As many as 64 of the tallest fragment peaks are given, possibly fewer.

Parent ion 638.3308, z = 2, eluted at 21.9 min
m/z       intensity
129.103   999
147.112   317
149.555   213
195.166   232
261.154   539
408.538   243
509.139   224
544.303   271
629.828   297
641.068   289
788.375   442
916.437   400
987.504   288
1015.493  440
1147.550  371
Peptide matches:
  KGSGELTDQVNK (prob. 0.90)
Elemental formula: C52H90N16O21
Calculated monoisotopic mass: 1274.6466 Da
Mass error: +0.3 ppm
Intensity explained: 68%
Bond coverage: 5 of 11
Protein: Cystine ABC transporter (Substrate-binding lipoprotein) (BATR1942_20480, A0ABM5M4V6)
Organism: Bacillus atrophaeus
Neutral mass: 1274.647 Da
Order taken from the database: G2-D8
Identified fragments: 129.103 is y(1)-H2O, 261.154 is y(2), 788.375 is b(8), 1015.493 is b(10), 916.437 is b(9), 1147.550 is y(11), 147.112 is y(1), 987.504 is a(10)

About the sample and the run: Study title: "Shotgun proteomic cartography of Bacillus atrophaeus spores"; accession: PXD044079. Species of origin: Bacillus atrophaeus ATCC 9372. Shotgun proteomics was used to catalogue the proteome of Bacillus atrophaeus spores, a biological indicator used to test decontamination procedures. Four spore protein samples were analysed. Experimental condition: strain: ATCC 9372; material: spores; extract: SDS-PAGE single band, trypsin digest. The proteins underwent trypsin digestion. Acquired on Q Exactive HF.